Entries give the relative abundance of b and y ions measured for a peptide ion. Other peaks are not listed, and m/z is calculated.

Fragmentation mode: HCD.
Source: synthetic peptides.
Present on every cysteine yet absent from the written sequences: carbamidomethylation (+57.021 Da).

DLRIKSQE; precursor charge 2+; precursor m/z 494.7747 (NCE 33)
148.060/150 y1+
229.118/70 b2+
276.119/80 y2+
313.703/10 b5++
357.219/150 b6++
363.151/100 y3+
380.719/50 y6++
385.219/370 b3+
421.248/180 b7++
437.261/1000 y7++
491.246/80 y4+
498.303/370 b4+
604.330/70 y5+
626.398/680 b5+
713.430/140 b6+
760.431/70 y6+
841.489/80 b7+

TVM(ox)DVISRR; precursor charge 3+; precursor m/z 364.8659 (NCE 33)
175.119/656 y1+
201.123/131 b2+
209.630/33 y3++
266.172/82 y4++
315.706/1000 y5++
331.220/16 y2+
373.219/361 y6++
418.252/115 y3+
446.737/394 y7++
496.271/82 y8++
531.336/115 y4+
630.405/33 y5+
745.432/33 y6+

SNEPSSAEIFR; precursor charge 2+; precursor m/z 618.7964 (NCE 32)
175.119/60 y1+
202.082/470 b2+
322.187/70 y2+
331.125/120 b3+
435.271/80 y3+
453.738/200 y8++
564.314/110 y4+
635.351/120 y5+
722.383/130 y6+
809.415/250 y7+
906.468/1000 y8+
1035.510/120 y9+

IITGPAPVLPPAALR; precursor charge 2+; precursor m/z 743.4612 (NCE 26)
175.119/20 y1+
227.175/160 b2+
288.203/10 y2+
328.223/60 b3+
359.240/10 y3+
385.245/50 b4+
467.298/380 y9++
502.816/20 y10++
527.330/30 y5+
551.343/170 y11++
553.334/150 b6+
579.853/130 y12++
624.383/680 y6+
630.377/330 y13++
686.919/30 y14++
737.467/200 y7+
749.456/60 b8+
836.535/50 y8+
862.540/80 b9+
933.588/1000 y9+
1004.625/60 y10+
1101.678/230 y11+
1158.699/110 y12+
1259.747/140 y13+